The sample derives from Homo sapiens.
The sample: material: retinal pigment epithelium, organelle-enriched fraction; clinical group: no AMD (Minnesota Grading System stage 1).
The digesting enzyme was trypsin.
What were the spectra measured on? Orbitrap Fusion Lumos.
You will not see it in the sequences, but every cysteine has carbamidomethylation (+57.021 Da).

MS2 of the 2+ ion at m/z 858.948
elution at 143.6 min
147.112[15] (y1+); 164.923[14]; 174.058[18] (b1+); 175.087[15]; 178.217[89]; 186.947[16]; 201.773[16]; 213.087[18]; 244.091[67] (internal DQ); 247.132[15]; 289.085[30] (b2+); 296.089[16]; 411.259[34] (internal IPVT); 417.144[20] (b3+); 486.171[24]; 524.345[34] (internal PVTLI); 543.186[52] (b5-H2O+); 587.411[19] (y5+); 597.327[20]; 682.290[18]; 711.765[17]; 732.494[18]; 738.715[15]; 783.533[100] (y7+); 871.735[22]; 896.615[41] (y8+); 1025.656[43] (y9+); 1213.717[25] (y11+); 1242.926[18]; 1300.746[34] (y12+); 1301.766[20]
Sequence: (ac)-MDQSGMEIPVTLIIK
Confidence: 0.99
Competing matches: n/a
Mods: acetylation on the N-terminus
Formula: C75H129N17O24S2
Explained intensity: 59%
Bonds covered: 9 of 14
Protein: Homocysteine-responsive endoplasmic reticulum-resident ubiquitin-like domain member 2 protein (HERPUD2, Q9BSE4)
Protein positions: 1-15
Organism: Homo sapiens
Order not shown by the fragments: G5-M6, P9-V10, T11-I14